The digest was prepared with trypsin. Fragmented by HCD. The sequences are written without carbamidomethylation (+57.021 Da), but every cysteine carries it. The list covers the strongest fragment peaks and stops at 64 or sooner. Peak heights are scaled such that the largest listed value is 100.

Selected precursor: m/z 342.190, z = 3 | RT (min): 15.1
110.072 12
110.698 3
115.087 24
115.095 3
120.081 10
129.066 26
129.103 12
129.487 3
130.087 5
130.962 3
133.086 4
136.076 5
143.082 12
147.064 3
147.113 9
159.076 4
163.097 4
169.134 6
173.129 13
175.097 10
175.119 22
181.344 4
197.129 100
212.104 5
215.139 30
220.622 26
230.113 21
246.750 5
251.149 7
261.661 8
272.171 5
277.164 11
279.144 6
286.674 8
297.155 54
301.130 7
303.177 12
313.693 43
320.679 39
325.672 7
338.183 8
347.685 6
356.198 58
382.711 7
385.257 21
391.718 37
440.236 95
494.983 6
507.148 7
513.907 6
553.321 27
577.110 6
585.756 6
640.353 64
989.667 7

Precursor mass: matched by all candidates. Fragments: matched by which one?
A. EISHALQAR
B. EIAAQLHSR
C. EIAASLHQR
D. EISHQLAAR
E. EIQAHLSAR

Answer: C

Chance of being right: 0.99
Peak labels: y3 = 440.236 | y5 = 640.353 | y6(2+) = 356.198 | y5(2+) = 320.679 | y7(2+) = 391.718 | a2 = 215.139 | y4 = 553.321 | y3(2+) = 220.622 | internal AA-CO = 115.087 | y1 = 175.119 | internal AAS = 230.113 | imm(H) = 110.072 | y2 = 303.177 | internal AA = 143.082 | y4(2+) = 277.164 | internal SLH = 338.183 | y7-H2O(2+) = 382.711 | internal LH = 251.149 | y6-NH3(2+) = 347.685 | internal AAS-H2O = 212.104 | internal AS = 159.076